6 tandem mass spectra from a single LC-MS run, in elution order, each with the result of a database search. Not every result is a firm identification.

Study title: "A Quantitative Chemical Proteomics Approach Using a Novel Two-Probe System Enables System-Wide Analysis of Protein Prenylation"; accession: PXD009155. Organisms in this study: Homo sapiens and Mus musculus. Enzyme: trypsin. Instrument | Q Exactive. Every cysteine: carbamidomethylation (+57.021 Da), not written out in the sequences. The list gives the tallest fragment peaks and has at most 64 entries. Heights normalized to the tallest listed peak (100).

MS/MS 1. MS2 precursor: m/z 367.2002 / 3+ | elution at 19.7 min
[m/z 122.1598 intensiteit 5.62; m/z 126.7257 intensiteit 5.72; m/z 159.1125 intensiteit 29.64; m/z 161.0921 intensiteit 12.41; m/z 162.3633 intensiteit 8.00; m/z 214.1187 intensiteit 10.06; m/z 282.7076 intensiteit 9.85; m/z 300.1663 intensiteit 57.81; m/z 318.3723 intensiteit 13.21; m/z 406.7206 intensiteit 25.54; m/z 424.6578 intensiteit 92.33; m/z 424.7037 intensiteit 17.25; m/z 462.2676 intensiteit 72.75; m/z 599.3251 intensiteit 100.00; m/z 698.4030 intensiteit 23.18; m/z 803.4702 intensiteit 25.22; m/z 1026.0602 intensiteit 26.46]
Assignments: 599.3251 [y5] | 462.2676 [y4] | 300.1663 [y5++] | 406.7206 [y7++] | 698.4030 [y6] | 161.0921 [a2] | 214.1187 [int(VN)]
Hits: {"TSVNVHSSLR": "90%"}

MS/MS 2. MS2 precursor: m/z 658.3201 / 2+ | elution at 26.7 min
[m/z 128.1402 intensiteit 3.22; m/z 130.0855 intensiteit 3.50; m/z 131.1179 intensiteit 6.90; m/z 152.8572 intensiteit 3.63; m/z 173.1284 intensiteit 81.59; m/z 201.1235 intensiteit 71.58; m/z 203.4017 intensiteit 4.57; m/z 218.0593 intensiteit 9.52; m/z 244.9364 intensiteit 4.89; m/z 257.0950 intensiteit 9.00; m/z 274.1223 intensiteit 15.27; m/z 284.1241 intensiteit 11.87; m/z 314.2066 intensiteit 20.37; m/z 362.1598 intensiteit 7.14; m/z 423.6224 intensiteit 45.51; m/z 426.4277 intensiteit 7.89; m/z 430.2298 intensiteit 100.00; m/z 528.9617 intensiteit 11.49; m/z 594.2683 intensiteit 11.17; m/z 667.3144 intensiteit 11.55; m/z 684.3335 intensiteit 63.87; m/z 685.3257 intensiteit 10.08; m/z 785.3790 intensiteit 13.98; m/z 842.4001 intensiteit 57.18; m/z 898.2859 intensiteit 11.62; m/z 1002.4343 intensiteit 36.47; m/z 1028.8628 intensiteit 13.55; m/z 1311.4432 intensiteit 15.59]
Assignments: 173.1284 [a2] | 201.1235 [b2] | 842.4001 [y7] | 785.3790 [y6] | 130.0855 [y1-NH3]
Hits: {"LSSAN[Deamidated]GHEERSK": "35%", "LSSANGHEERSK with an M+1 precursor": "20%"}

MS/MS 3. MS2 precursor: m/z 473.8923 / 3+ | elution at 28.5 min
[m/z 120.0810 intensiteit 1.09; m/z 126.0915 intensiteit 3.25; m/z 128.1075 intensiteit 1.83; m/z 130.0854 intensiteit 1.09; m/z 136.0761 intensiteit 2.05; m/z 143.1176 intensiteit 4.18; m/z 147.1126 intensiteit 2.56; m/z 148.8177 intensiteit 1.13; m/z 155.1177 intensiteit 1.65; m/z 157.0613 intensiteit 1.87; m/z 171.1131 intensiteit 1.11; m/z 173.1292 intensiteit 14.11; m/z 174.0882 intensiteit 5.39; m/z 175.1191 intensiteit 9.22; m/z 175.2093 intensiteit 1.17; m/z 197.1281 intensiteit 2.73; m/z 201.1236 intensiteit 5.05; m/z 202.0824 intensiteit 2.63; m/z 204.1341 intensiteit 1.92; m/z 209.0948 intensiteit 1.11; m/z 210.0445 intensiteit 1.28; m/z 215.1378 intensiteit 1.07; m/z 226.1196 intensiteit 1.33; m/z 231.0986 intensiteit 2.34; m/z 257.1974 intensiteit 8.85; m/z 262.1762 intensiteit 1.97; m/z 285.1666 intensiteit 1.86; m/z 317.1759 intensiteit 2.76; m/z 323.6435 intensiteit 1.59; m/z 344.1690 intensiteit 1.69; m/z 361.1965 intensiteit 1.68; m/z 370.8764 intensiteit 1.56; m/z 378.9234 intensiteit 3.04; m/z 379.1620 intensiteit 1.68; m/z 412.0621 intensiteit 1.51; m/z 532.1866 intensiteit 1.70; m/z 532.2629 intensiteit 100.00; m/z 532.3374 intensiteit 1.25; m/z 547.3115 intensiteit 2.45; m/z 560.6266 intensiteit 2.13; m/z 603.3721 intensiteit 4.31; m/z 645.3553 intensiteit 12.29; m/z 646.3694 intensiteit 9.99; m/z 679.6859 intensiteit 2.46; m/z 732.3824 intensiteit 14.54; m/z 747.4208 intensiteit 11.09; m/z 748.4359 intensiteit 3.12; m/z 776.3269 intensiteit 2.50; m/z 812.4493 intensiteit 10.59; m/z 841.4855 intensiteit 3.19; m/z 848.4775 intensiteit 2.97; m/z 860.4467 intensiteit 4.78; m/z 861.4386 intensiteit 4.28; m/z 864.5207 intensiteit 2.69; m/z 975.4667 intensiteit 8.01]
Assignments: 532.2629 [y4] | 732.3824 [y6] | 173.1292 [int(SL-CO)] | 645.3553 [y5] | 175.1191 [y1] | 975.4667 [y8] | 174.0882 [a2] | 201.1236 [int(SL)] | 860.4467 [y7] | 143.1176 [int(LG-CO)] | 202.0824 [b2] | 344.1690 [y2-NH3] | 379.1620 [b7-H2O++] | 361.1965 [y2] | 171.1131 [int(LG)]
Hits: {"NSDKDQSLGNWR": "99%"}

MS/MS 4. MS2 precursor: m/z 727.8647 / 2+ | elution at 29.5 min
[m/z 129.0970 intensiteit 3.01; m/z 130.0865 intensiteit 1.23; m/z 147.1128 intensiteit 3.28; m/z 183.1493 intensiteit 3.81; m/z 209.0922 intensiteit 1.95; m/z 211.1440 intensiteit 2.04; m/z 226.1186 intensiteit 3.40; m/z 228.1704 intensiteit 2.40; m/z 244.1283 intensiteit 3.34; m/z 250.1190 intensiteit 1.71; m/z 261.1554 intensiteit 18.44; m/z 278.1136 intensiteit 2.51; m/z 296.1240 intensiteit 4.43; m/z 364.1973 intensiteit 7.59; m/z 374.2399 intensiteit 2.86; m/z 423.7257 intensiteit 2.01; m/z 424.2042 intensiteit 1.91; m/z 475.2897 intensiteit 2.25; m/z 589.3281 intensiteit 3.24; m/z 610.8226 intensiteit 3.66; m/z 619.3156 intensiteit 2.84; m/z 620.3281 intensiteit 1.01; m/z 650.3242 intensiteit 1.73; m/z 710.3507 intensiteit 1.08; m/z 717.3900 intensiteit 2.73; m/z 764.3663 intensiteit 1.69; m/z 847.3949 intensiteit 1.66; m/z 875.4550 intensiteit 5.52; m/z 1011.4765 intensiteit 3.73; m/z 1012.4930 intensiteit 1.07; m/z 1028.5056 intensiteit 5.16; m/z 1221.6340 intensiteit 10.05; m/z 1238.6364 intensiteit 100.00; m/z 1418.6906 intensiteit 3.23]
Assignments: 1238.6364 [y11] | 261.1554 [y2] | 1221.6340 [y11-NH3] | 364.1973 [int(PLH[Oxidation])] | 875.4550 [y8] | 1028.5056 [y9] | 296.1240 [b3-H2O] | 183.1493 [int(PL-CO)] | 1011.4765 [y9-NH3] | 610.8226 [y11-H2O++] | 244.1283 [y2-NH3] | 147.1128 [y1] | 589.3281 [y5] | 374.2399 [y3] | 717.3900 [y6] | 475.2897 [y4] | 211.1440 [int(PL)] | 650.3242 [int(PLH[Oxidation]GTQ)] | 130.0865 [y1-NH3]
Hits: {"ESPLH[Oxidation]GTQNTINK": "75%"}

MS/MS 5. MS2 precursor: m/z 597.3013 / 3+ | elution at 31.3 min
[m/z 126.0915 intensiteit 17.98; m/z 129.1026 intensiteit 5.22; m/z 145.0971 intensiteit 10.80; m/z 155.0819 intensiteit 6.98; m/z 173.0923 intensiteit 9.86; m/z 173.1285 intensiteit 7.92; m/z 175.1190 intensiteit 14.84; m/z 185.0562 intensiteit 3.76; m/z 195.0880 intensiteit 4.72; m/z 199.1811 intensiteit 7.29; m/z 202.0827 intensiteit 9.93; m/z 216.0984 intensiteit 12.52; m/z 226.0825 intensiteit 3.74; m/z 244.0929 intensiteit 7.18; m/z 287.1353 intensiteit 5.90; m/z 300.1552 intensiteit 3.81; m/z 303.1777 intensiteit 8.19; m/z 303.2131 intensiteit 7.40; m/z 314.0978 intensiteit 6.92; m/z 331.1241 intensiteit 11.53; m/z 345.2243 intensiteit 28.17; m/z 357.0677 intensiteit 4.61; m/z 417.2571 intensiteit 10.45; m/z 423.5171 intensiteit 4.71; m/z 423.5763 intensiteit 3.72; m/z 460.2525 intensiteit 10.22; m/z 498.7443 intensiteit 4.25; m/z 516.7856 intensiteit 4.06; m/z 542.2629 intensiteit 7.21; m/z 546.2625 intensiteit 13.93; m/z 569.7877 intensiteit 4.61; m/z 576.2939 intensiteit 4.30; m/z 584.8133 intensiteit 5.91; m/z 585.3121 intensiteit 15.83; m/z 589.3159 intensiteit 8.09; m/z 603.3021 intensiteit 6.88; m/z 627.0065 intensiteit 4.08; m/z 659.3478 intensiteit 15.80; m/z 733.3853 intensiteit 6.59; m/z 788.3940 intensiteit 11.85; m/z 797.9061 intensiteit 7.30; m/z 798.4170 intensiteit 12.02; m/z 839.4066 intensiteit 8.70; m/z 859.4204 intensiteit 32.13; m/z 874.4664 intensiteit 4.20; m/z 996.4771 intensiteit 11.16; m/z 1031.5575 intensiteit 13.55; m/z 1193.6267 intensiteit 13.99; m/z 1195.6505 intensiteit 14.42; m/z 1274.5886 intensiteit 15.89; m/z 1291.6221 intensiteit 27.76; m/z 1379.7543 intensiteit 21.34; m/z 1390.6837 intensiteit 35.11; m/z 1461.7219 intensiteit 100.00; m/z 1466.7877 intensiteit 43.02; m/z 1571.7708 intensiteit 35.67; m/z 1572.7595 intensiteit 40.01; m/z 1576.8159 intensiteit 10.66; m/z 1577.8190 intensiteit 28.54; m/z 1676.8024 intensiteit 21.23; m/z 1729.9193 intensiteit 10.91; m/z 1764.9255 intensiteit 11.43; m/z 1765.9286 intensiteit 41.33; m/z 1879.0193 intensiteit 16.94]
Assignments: 1461.7219 [y14] | 1572.7595 [y15-NH3] | 1571.7708 [y15-H2O] | 1390.6837 [y13] | 859.4204 [y8] | 1291.6221 [y12] | 1676.8024 [y16] | 1274.5886 [y12-NH3] | 659.3478 [y6] | 175.1190 [y1] | 546.2625 [y5] | 216.0984 [int(SQ)] | 788.3940 [y7] | 996.4771 [y9] | 303.1777 [y3] | 173.1285 [a2] | 244.0929 [int(NE)] | 287.1353 [int(SQA)] | 569.7877 [y11++] | 498.7443 [y9++] | 226.0825 [int(NE-H2O)]
Hits: {"ISQAVH[Oxidation]AAHAEINEAGR": "70%"}

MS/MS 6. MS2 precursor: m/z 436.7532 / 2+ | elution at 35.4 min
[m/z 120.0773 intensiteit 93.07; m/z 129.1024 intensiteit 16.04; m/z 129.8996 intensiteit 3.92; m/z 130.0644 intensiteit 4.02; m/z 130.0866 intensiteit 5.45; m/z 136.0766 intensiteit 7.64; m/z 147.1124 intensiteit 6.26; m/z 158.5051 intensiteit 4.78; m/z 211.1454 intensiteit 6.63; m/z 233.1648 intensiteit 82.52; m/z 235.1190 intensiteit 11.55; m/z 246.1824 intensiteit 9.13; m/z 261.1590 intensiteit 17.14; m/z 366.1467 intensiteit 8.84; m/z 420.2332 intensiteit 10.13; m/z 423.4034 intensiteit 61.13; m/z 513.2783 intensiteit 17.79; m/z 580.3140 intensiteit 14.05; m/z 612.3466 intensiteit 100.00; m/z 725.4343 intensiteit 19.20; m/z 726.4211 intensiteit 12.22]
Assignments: 612.3466 [y5] | 233.1648 [a2] | 725.4343 [y6] | 513.2783 [b4] | 261.1590 [b2] | 129.1024 [y1-H2O] | 246.1824 [y2] | 147.1124 [y1] | 130.0866 [y1-NH3]
Hits: {"FLVH[Oxidation]NVK": "75%"}